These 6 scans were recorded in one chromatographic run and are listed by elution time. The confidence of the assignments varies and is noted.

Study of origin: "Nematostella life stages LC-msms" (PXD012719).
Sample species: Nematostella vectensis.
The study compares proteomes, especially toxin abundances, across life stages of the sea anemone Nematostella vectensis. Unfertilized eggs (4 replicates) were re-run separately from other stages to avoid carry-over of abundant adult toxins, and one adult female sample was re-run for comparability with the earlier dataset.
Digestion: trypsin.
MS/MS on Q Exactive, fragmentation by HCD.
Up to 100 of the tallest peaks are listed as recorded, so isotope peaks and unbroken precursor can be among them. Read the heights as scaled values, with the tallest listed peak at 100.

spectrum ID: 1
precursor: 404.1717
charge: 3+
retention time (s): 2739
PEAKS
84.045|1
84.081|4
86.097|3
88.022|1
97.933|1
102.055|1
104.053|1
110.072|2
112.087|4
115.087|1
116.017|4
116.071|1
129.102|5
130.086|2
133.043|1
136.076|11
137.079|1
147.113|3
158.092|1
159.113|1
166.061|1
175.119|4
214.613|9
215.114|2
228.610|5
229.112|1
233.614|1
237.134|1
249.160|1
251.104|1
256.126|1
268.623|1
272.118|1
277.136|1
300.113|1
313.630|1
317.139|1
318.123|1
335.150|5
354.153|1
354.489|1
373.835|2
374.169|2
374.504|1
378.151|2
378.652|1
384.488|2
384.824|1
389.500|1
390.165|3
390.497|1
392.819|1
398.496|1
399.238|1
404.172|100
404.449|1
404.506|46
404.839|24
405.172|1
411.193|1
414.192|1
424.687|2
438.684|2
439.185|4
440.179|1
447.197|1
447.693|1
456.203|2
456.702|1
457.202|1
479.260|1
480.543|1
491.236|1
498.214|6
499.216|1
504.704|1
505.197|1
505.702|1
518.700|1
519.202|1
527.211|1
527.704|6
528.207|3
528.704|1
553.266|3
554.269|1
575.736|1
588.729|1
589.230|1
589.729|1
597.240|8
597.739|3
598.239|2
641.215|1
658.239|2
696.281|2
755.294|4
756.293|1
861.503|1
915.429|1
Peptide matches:
* C(+39.99)RRPC(+57.02)YC(+57.02)R (75%)
Peak identities: [(404.172, "p+++"), (404.506, "p+++ isotope"), (404.839, "p+++ 2nd isotope"), (136.076, "imm. Y"), (498.214, "y3+"), (335.150, "y2+"), (228.610, "b3++"), (439.185, "b3-NH3+"), (112.087, "imm. R-NH3"), (175.119, "y1+"), (116.017, "a1+"), (755.294, "y5+"), (553.266, "b4+"), (456.203, "y6++"), (378.151, "y5++"), (658.239, "y4+"), (438.684, "b6++"), (133.043, "imm. C(cam)"), (300.113, "b2+"), (499.216, "y3+ isotope"), (317.139, "y2-H2O+"), (158.092, "y1-NH3+"), (456.702, "y6++ isotope"), (318.123, "y2-NH3+"), (277.136, "b4++"), (447.693, "y6-NH3++"), (641.215, "y4-NH3+"), (272.118, "a2+"), (519.202, "b7++ isotope"), (405.172, "p+++ 3rd isotope"), (756.293, "y5+ isotope"), (414.192, "internal RPC(+57.02)"), (137.079, "imm. Y isotope"), (457.202, "y6++ 2nd isotope"), (229.112, "b3++ isotope"), (378.652, "y5++ isotope"), (518.700, "b7++"), (398.496, "p-NH3+++"), (268.623, "b4-NH3++"), (554.269, "b4+ isotope")]

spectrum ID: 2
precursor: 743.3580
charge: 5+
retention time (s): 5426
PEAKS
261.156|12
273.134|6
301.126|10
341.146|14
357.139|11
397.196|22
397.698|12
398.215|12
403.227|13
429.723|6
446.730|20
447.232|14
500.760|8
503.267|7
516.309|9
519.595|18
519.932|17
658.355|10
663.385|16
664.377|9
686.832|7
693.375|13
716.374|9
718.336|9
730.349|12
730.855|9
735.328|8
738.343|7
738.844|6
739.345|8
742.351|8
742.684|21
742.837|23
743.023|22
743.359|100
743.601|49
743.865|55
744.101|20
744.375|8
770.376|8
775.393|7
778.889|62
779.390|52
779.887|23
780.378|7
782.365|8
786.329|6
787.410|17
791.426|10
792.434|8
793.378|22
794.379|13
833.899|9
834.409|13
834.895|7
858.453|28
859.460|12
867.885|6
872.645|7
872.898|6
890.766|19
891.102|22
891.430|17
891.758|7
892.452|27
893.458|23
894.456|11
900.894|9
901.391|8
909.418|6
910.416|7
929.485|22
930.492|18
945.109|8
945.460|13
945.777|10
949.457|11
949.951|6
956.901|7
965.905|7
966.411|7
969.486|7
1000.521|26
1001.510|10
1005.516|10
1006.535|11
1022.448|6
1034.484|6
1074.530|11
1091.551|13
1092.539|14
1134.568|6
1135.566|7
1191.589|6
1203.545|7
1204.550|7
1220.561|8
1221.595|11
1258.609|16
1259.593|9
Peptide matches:
* LLEQETAWTHGKEEYPDQPSGDSLAAAEFLHNK picked at isotope +1 (75%)
* LLEQETAWTHGKEEYPDQ(+0.98)PSGDSLAAAEFLHNK (10%)
Peak identities for the first candidate: [(778.889, "y15++"), (779.390, "y15++ isotope"), (858.453, "y7+"), (1000.521, "y9+"), (779.887, "y15++ 2nd isotope"), (929.485, "y8+"), (519.595, "y15+++"), (930.492, "y8+ isotope"), (519.932, "y15+++ isotope"), (787.410, "y6+"), (341.146, "internal PDQ"), (834.409, "y16-NH3++"), (859.460, "y7+ isotope"), (261.156, "y2+"), (398.215, "y3+"), (730.349, "y14++"), (357.139, "internal PSGD"), (658.355, "y5+"), (730.855, "y14++ isotope"), (833.899, "y16-H2O++"), (500.760, "y9++"), (770.376, "y6-NH3+"), (429.723, "y7++"), (1191.589, "b10-H2O+")]

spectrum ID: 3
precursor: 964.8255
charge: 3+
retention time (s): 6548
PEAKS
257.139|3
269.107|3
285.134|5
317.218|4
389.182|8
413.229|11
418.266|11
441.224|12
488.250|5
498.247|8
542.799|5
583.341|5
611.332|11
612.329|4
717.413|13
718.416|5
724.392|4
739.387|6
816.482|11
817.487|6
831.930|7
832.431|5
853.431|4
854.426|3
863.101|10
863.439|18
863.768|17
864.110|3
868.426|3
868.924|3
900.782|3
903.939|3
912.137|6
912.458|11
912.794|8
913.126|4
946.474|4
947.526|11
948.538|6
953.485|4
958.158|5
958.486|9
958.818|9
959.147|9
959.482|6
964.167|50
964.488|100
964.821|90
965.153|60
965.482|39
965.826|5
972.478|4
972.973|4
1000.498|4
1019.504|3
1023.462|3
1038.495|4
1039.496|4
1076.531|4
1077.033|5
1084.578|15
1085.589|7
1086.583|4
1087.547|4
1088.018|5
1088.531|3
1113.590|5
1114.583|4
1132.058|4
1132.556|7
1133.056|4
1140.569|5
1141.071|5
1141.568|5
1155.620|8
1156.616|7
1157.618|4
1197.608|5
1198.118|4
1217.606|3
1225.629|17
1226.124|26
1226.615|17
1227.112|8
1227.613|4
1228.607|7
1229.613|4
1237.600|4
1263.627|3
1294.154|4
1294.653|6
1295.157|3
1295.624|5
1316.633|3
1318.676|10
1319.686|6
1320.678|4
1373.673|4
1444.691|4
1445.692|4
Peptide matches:
* GVFHGIQNFLDSEKYAHMVGLETGLK picked at isotope +2 (99%)
Peak identities: [(1226.124, "y22++ isotope"), (863.439, "y23+++ isotope"), (1226.615, "y22++ 2nd isotope"), (863.768, "y23+++ 2nd isotope"), (1225.629, "y22++"), (1084.578, "y10+"), (717.413, "y7+"), (441.224, "b4+"), (413.229, "a4+"), (418.266, "y4+"), (816.482, "y8+"), (611.332, "b6+"), (947.526, "y9+"), (1318.676, "y12+"), (863.101, "y23+++"), (958.818, "p-H2O+++ 2nd isotope"), (959.147, "p-H2O+++ 3rd isotope"), (958.486, "p-H2O+++ isotope"), (498.247, "b5+"), (1227.112, "y22++ 3rd isotope"), (1155.620, "y11+"), (1156.616, "y11+ isotope"), (1132.556, "y20-NH3++ isotope"), (831.930, "y15++"), (1085.589, "a10+"), (1228.607, "b11+"), (1319.686, "y12+ isotope"), (1294.653, "y23++ isotope"), (817.487, "y8+ isotope"), (739.387, "b7+"), (718.416, "y7+ isotope"), (832.431, "y15++ isotope"), (958.158, "p-H2O+++"), (1113.590, "b10+"), (1141.071, "y20++ isotope"), (1140.569, "y20++"), (542.799, "y10++"), (1141.568, "y20++ 2nd isotope"), (1077.033, "y19++ isotope"), (285.134, "internal FH"), (853.431, "b8+"), (972.973, "b17++ isotope"), (1294.154, "y23++"), (317.218, "y3+"), (1320.678, "y12+ 2nd isotope"), (1229.613, "b11+ isotope"), (1076.531, "y19++"), (1444.691, "b13+"), (1133.056, "y20-NH3++ 2nd isotope"), (1132.058, "y20-NH3++"), (1000.498, "b9+"), (1445.692, "b13+ isotope"), (1157.618, "y11+ 2nd isotope"), (972.478, "b17++"), (612.329, "b6+ isotope"), (903.939, "b16++"), (864.110, "y23+++ 3rd isotope"), (257.139, "internal FH-CO"), (868.426, "b15++"), (868.924, "b15++ isotope"), (269.107, "internal HM"), (1295.157, "y23++ 2nd isotope")]

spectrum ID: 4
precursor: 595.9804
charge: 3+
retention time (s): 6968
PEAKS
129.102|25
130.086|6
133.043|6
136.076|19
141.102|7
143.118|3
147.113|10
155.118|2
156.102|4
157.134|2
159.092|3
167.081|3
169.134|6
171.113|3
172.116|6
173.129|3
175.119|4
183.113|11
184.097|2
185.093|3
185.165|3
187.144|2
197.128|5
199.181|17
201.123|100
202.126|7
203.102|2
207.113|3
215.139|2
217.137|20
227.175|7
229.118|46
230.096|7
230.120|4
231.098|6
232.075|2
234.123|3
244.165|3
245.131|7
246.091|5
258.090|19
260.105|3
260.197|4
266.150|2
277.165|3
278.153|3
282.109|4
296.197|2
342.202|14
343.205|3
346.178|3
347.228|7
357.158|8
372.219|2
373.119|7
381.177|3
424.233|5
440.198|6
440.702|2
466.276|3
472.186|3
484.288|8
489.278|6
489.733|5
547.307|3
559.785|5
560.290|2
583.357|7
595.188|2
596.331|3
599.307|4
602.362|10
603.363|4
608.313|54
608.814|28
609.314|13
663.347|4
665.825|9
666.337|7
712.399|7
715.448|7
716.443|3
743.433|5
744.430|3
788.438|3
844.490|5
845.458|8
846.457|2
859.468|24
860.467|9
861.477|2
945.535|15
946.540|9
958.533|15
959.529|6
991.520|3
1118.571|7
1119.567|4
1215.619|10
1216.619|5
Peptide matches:
* DLLLDPC(+57.02)VFEVHSLK picked at isotope +1 (99%)
Peak identities: [(201.123, "a2+"), (608.313, "y10++"), (229.118, "b2+"), (608.814, "y10++ isotope"), (129.102, "y1-H2O+"), (859.468, "y7+"), (258.090, "internal PC(+57.02)"), (199.181, "internal LL-CO"), (958.533, "y8+"), (342.202, "b3+"), (609.314, "y10++ 2nd isotope"), (1215.619, "y10+"), (147.113, "y1+"), (665.825, "y11++"), (860.467, "y7+ isotope"), (484.288, "y4+"), (357.158, "internal PC(+57.02)V"), (347.228, "y3+"), (230.096, "internal PC(+57.02)-CO"), (1118.571, "y9+"), (373.119, "internal DPC(+57.02)"), (583.357, "y5+"), (227.175, "internal LL"), (202.126, "a2+ isotope"), (712.399, "y6+"), (959.529, "y8+ isotope"), (133.043, "imm. C(cam)"), (130.086, "y1-NH3+"), (1216.619, "y10+ isotope"), (559.785, "y9++"), (230.120, "b2+ isotope"), (1119.567, "y9+ isotope"), (599.307, "y10-H2O++"), (260.197, "y2+"), (260.105, "internal C(+57.02)V"), (343.205, "b3+ isotope"), (466.276, "y4-H2O+"), (472.186, "internal DPC(+57.02)V"), (861.477, "y7+ 2nd isotope"), (560.290, "y9++ isotope")]

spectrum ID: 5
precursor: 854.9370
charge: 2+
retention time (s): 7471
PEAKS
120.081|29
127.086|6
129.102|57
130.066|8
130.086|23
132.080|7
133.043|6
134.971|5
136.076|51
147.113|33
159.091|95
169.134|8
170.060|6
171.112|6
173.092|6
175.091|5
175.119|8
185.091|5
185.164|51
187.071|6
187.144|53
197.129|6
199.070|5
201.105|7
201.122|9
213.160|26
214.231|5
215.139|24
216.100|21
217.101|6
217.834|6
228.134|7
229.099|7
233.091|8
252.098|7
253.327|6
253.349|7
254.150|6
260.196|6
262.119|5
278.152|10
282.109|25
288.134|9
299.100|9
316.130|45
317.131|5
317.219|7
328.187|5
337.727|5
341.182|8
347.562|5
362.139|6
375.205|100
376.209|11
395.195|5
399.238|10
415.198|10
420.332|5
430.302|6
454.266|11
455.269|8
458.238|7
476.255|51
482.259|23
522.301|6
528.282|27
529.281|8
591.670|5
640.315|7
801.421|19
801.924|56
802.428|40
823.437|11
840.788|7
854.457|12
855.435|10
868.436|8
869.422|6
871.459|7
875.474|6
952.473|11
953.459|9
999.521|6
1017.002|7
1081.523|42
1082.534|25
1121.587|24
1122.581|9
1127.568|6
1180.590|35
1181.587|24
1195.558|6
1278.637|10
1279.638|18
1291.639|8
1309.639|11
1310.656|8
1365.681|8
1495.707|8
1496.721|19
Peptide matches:
* VIWEVEESFLTPMK picked at isotope +1 (99%)
Peak identities: [(375.205, "y3+"), (159.091, "imm. W"), (129.102, "y1-H2O+"), (187.144, "internal LT-CO"), (185.164, "a2+"), (476.255, "y4+"), (316.130, "internal WE"), (1081.523, "y9+"), (1180.590, "y10+"), (147.113, "y1+"), (120.081, "imm. F"), (528.282, "b4+"), (213.160, "b2+"), (1082.534, "y9+ isotope"), (1181.587, "y10+ isotope"), (215.139, "internal LT"), (130.086, "y1-NH3+"), (1496.721, "y12+ isotope"), (1309.639, "y11+"), (823.437, "y7+"), (952.473, "y8+"), (376.209, "y3+ isotope"), (399.238, "b3+"), (415.198, "internal WEV"), (278.152, "y2+"), (288.134, "internal WE-CO"), (1495.707, "y12+"), (529.281, "b4+ isotope"), (229.099, "internal PM"), (458.238, "y4-H2O+"), (201.105, "internal PM-CO"), (197.129, "internal LT-H2O"), (317.131, "internal WE isotope")]

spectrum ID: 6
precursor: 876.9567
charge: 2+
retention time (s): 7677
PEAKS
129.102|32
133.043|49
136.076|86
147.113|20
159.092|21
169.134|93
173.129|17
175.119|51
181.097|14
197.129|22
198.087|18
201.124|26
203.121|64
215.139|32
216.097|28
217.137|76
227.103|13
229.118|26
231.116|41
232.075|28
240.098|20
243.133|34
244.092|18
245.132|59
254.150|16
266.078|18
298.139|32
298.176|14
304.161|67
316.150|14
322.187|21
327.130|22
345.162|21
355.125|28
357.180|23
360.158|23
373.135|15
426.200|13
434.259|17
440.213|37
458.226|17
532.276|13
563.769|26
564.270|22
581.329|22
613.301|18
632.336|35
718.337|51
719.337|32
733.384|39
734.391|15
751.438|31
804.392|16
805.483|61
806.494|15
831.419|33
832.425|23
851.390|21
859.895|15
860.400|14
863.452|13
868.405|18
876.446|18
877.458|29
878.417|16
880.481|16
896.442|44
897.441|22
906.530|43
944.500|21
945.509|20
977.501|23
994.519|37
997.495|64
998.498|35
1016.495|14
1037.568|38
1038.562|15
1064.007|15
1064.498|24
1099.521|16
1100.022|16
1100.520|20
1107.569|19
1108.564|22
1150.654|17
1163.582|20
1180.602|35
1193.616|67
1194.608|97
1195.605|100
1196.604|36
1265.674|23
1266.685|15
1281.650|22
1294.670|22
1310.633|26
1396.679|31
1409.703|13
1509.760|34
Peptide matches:
* IENTVSYILGELDER picked at isotope +2 (90%)
Peak identities: [(1195.605, "y10+ isotope"), (1194.608, "y10+"), (136.076, "imm. Y"), (304.161, "y2+"), (718.337, "y6+"), (175.119, "y1+"), (440.213, "b4-H2O+"), (1196.604, "y10+ 2nd isotope"), (243.133, "b2+"), (831.419, "y7+"), (215.139, "a2+"), (719.337, "y6+ isotope"), (357.180, "b3+"), (832.425, "y7+ isotope"), (1108.564, "y9+ isotope"), (944.500, "y8+"), (945.509, "y8+ isotope"), (1107.569, "y9+"), (458.226, "b4+"), (532.276, "y4+")]